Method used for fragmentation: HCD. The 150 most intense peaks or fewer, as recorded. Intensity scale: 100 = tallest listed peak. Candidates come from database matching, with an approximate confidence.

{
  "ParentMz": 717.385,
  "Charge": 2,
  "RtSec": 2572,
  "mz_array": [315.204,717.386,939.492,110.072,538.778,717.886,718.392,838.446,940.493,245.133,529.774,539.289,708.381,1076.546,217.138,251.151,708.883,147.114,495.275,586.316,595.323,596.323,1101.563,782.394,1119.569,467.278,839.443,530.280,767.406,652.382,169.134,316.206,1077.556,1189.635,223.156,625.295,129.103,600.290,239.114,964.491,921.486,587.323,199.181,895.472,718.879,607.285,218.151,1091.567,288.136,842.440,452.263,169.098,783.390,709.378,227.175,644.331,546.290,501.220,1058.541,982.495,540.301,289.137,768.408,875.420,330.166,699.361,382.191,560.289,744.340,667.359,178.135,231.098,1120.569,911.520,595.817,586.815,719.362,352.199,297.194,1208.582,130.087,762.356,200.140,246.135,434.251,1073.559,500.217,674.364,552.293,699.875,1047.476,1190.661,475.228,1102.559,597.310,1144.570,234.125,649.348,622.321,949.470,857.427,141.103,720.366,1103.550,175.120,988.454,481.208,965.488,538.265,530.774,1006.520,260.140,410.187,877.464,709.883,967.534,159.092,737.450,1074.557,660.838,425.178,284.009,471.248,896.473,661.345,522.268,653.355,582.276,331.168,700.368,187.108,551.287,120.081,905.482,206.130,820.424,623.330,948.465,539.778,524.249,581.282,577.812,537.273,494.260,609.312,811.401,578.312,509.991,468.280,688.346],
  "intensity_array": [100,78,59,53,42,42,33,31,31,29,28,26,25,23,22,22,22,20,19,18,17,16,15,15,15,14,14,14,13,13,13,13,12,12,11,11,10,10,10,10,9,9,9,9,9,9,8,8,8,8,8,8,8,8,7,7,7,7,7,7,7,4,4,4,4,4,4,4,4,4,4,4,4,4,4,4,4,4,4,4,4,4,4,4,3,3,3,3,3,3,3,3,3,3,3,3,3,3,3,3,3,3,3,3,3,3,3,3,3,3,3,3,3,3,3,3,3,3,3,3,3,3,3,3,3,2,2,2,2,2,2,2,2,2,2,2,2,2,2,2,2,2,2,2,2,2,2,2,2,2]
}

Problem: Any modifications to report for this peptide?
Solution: No.

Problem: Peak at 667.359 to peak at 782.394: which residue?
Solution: The gap equals 115.035 and corresponds to aspartate (D), which has a residue mass of 115.027.

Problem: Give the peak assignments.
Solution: 147.114 = y1, 218.151 = y2, 315.204 = y3, 452.263 = y4, 539.289 = y5, 652.382 = y6, 767.406 = y7, 838.446 = y8, 939.492 = y9, 1076.546 = y10, 538.778 = y10^2+, 1189.635 = y11, 595.323 = y11^2+, 660.838 = y12^2+, 245.133 = b2, 495.275 = b4, 667.359 = b6, 782.394 = b7, 895.472 = b8, 982.495 = b9, 1119.569 = b10, 560.289 = b10^2+, 644.331 = b12^2+, 129.103 = y1-H2O, 130.087 = y1-NH3, 200.140 = y2-H2O, 297.194 = y3-H2O, 434.251 = y4-H2O, 522.268 = y5-NH3, 820.424 = y8-H2O, 921.486 = y9-H2O, 1058.541 = y10-H2O, 529.774 = y10-H2O^2+, 586.316 = y11-H2O^2+, 649.348 = b6-H2O, 877.464 = b8-H2O, 964.491 = b9-H2O, 1101.563 = b10-H2O, 551.287 = b10-H2O^2+, 217.138 = a2, 467.278 = a4, 1091.567 = a10, 708.381 = prec-H2O^2+, 717.386 = prec^2+, 141.103 = internal PA-CO, 169.098 = internal PA, 223.156 = internal LH-CO, 239.114 = internal HT, 251.151 = internal LH, 352.199 = internal LHT, 382.191 = internal MLH, 425.178 = internal HTAD, 110.072 = immonium H, 246.135 = b2 iso1, 316.206 = y3 iso1, 468.280 = a4 iso1, 530.280 = y10-H2O^2+ iso1, 586.815 = y11-H2O^2+ iso1, 661.345 = y12^2+ iso1, 708.883 = prec-H2O^2+ iso1, 717.886 = prec^2+ iso1, 718.392 = prec^2+ iso2, 768.408 = y7 iso1, 783.390 = b7 iso1, 839.443 = y8 iso1, 896.473 = b8 iso1, 940.493 = y9 iso1, 965.488 = b9-H2O iso1, 1077.556 = y10 iso1, 1102.559 = b10-H2O iso1, 1120.569 = b10 iso1

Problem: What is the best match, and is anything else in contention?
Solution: LMLHTADISHPAK (confidence 99%)

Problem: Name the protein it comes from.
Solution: Dual specificity calcium/calmodulin-dependent 3',5'-cyclic nucleotide phosphodiesterase 1C (PDE1C, Q14123), residues 370 to 382.

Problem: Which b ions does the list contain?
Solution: b2, b4, b6, b7, b8, b9, b10 and b12.

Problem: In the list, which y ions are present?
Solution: y1, y2, y3, y4, y5, y6, y7, y8, y9, y10, y11 and y12.

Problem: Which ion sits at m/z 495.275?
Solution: m/z 495.275 is due to b4, that is, the first 4 residues (LMLH), charge 1+.